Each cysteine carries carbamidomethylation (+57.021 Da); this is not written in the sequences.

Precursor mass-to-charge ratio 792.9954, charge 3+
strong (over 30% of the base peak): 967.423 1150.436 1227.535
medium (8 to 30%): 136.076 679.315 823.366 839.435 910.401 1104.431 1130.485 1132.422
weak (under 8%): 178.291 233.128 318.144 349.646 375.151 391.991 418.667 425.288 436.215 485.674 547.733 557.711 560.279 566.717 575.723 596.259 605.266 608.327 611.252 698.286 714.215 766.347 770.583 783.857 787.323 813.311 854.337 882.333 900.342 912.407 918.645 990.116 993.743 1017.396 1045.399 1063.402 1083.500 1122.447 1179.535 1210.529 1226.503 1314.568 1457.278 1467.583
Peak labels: 436.215 is y4 | 679.315 is y6 +GW | 766.347 is y7 +S | 823.366 is y8 +G | 910.401 is y9 +S | 967.423 is y10 +G | 1130.485 is y11 +Y | 1227.535 is y12 +P | 1314.568 is y13 +S | 611.252 is b7 | 698.286 is b8 +S | 349.646 is b8(2+) | 813.311 is b9 +S[+27.9949] | 900.342 is b10 +S | 1063.402 is b11 +Y | 1150.436 is b12 +S | 575.723 is b12(2+) | 1467.583 is b15 +PYG | 605.266 is y5-NH3 | 882.333 is b10-H2O | 1045.399 is b11-H2O | 1132.422 is b12-H2O | 566.717 is b12-H2O(2+) | 1122.447 is a12 | 787.323 is precursor-NH3(3+) | 318.144 is PYG internal | 136.076 is imm. Y
Possible peptides:
1. HGSGSGQSS[+27.9949]SYSPYGSGSGWSSSR: strong, 85%
2. HGSGSGQSSS[+27.9949]YSPYGSGSGWSSSR: very weak, 5%
PTMs: formylation on S9
Theoretical neutral mass: 2375.9639 Da
Backbone bonds with an ion: 13 of 23
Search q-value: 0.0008
Source protein: Hornerin (HRNR, Q86YZ3)
Protein's organism: Homo sapiens
Precursor neutral mass: 2375.964 Da

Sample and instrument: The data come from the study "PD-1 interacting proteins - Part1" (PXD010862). Taxon: Mus musculus. Short-term expanded CD4+ T cells were lysed in n-dodecyl-β-maltoside buffer. Affinity purification was on Strep-Tactin beads with D-biotin elution, then tryptic digestion. Analysis was on an Orbitrap Fusion Lumos using DDA HCD for the spectral library and SWATH-MS for quantification. The sample: material: CD4+ effector T cells; extract: Strep-Tactin affinity purification of PD-1 complexes. Proteins were proteolysed with trypsin. Data were collected on Orbitrap Fusion Lumos. Peaks come from MaxQuant's processed lists, in which most multiply charged fragments are given as 1+.